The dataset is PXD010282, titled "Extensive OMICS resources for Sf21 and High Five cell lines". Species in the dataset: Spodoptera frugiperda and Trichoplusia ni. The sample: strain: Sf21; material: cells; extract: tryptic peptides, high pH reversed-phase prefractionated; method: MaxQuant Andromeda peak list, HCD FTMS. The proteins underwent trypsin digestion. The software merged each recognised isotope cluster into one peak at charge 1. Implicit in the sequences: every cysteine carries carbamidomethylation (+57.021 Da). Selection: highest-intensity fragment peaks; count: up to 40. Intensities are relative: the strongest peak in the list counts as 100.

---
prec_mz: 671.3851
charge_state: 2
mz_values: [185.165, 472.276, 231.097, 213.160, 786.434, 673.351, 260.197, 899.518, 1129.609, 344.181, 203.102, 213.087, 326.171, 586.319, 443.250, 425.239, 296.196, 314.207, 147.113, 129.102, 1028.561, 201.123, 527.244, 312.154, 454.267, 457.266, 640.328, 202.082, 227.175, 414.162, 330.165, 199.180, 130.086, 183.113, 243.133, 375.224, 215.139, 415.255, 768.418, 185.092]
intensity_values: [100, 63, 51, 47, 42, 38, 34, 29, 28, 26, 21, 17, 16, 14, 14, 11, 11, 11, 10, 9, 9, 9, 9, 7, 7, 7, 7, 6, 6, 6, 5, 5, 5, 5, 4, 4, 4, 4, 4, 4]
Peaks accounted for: 129.10 (y1-18) | 130.09 (y1-17) | 147.11 (y1) | 183.11 (internal VT-18) | 185.09 (internal PD-28) | 185.17 (a2) | 199.18 (internal IL-28) | 201.12 (internal VT) | 202.08 (internal SN) | 203.10 (internal TE-28) | 213.09 (internal PD) | 213.16 (b2) | 215.14 (internal EI-28) | 227.18 (internal IL) | 231.10 (internal TE) | 243.13 (internal EI) | 260.20 (y2) | 296.20 (b3-18) | 312.15 (internal VTE-18) | 314.21 (b3) | 326.17 (internal PDL) | 330.17 (internal VTE) | 344.18 (internal TEI) | 375.22 (y3) | 414.16 (internal SNPD) | 415.26 (a4) | 425.24 (b4-18) | 443.25 (b4) | 454.27 (y4-18) | 457.27 (internal TEIL) | 472.28 (y4) | 586.32 (y5) | 673.35 (y6) | 768.42 (y7-18) | 786.43 (y7) | 899.52 (y8) | 1028.56 (y9) | 1129.61 (y10)
Best candidate: IVTEILSNPDLK
Certainty: 0.99
PTMs: none | Precursor error: +0.4 ppm | Explained intensity: 98% | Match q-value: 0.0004 | Observed mass: 1340.756 Da | Residues whose order the peaks leave open: I1-V2